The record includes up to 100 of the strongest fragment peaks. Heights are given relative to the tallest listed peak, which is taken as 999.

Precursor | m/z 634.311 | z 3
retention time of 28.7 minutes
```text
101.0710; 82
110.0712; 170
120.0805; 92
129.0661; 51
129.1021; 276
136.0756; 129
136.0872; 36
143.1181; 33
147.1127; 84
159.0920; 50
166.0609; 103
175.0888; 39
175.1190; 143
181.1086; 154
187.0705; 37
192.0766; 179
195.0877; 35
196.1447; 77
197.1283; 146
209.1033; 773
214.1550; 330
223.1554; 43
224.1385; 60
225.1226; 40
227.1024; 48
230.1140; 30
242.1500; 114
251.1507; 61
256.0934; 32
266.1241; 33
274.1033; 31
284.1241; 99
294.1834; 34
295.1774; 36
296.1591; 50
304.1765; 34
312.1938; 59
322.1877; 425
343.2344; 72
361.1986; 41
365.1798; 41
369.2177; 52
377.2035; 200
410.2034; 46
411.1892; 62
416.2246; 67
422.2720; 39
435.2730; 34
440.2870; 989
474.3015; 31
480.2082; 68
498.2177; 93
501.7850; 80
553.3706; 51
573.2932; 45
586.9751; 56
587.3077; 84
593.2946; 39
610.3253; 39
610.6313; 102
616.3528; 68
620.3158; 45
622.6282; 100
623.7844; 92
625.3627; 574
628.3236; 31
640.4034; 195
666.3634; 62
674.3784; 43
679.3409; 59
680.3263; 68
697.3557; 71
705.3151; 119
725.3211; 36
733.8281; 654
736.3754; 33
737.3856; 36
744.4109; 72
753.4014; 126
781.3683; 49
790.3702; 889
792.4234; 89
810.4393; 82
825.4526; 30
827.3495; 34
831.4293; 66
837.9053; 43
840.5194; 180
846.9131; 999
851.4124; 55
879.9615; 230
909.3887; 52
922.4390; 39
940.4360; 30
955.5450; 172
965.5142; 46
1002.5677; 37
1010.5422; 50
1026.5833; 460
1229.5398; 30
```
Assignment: AHLLGYGCFADYATSRR [0.90]
Modified residues: none
Molecular formula: C84H125N25O24S
Monoisotopic mass: 1899.9050 Da
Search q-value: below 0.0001
Taxon: Akkermansia muciniphila
Annotated peaks: 846.9131 y15^2 | 790.3702 y14^2 | 209.1033 b2 | 733.8281 y13^2 | 322.1877 b3 | 377.2035 y6^2 | 110.0712 imm H | 181.1086 a2 | 175.1190 y1 | 136.0756 imm Y | 753.4014 y6 | 705.3151 y12^2 | 610.6313 y16^3 | 623.7844 y11^2 | 120.0805 imm F | 416.2246 int(ATSR) | 251.1507 y4-H2O^2 | 781.3683 y14-H2O^2 | 837.9053 y15-H2O^2 | 922.4390 y8-NH3 | 187.0705 int(AD) | 725.3211 y13-NH3^2 | 304.1765 b3-H2O | 435.2730 b4 | 736.3754 y6-NH3 | 1229.5398 y11-NH3
Likely also present: QIADSLSIPPVK [z=2] - 147.1127 y1 | 242.1500 b2 | 343.2344 y3 | 440.2870 y4 | 553.3706 y5 | 640.4034 y6 | 840.5194 y8 | 955.5450 y9 | 1026.5833 y10

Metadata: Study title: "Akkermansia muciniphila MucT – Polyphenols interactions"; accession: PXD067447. The sample analysed here came from Akkermansia muciniphila ATCC BAA-835. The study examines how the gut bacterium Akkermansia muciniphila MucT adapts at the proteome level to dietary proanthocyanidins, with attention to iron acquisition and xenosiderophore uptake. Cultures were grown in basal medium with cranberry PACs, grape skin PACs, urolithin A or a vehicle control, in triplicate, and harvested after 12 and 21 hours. Proteins were proteolysed with trypsin. The instrument in this experiment was Orbitrap Exploris 480; ions were fragmented by HCD.